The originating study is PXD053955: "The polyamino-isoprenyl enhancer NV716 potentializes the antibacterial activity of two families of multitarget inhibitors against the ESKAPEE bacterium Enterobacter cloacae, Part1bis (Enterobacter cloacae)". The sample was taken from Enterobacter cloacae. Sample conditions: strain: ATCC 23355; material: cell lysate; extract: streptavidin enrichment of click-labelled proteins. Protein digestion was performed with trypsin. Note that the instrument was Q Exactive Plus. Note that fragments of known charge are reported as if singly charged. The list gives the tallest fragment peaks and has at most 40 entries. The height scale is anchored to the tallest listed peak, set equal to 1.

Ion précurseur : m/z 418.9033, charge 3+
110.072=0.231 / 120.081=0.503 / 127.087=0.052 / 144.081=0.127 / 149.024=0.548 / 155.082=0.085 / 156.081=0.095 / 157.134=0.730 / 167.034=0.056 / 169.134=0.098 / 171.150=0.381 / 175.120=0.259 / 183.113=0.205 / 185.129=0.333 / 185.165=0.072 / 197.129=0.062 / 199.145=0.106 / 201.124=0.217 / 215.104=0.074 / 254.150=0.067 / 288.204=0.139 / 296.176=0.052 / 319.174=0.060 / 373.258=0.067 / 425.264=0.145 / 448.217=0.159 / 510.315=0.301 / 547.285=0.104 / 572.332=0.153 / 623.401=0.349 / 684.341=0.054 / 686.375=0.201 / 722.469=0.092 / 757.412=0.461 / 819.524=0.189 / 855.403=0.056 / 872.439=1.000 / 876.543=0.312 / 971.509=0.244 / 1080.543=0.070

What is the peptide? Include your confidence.
1. ALVVDANFHLR (0.99)

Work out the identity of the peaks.
872.439 (y7); 157.134 (a2); 120.081 (Imm-F); 757.412 (y6); 171.150 (int. VV-CO); 185.129 (b2); 175.120 (y1); 971.509 (y8); 110.072 (Imm-H); 686.375 (y5); 572.332 (y4); 425.264 (y3); 288.204 (y2); 199.145 (int. VV); 215.104 (int. VD)

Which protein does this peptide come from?
Inosine-5'-monophosphate dehydrogenase (guaB, A0ABD0BPL7), residues 183 to 193.

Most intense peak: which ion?
The ion y7 gives the peak at m/z 872.439; it corresponds to the last 7 residues (DANFHLR), charge 1+.